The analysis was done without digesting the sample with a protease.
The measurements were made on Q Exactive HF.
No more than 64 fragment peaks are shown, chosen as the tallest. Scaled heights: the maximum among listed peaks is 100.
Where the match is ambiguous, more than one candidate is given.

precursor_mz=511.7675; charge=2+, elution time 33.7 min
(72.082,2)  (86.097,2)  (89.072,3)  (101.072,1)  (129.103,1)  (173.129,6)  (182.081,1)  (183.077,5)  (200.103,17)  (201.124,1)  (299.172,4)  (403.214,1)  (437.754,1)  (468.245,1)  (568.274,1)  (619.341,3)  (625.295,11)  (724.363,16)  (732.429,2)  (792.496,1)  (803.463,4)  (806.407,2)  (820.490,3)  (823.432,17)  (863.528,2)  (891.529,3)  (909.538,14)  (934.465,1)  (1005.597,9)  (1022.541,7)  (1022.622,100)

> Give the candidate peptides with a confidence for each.
1. AQVVGTERY (99%)

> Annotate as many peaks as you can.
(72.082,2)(Imm-V)  (86.097,2)(unassigned)  (89.072,3)(unassigned)  (101.072,1)(Imm-Q)  (129.103,1)(unassigned)  (173.129,6)(unassigned)  (182.081,1)(y1)  (183.077,5)(b2-NH3)  (200.103,17)(b2)  (201.124,1)(unassigned)  (299.172,4)(b3)  (403.214,1)(y7-H2O^2)  (437.754,1)(unassigned)  (468.245,1)(unassigned)  (568.274,1)(y4)  (619.341,3)(unassigned)  (625.295,11)(y5)  (724.363,16)(y6)  (732.429,2)(unassigned)  (792.496,1)(unassigned)  (803.463,4)(unassigned)  (806.407,2)(y7-NH3)  (820.490,3)(unassigned)  (823.432,17)(y7)  (863.528,2)(unassigned)  (891.529,3)(unassigned)  (909.538,14)(unassigned)  (934.465,1)(y8-NH3)  (1005.597,9)(unassigned)  (1022.541,7)(unassigned)  (1022.622,100)(unassigned)

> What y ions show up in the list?
y1, y4, y5, y6 and y7.

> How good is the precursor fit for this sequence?
The calculated m/z comes out at 511.7669, for an error of +1.2 ppm.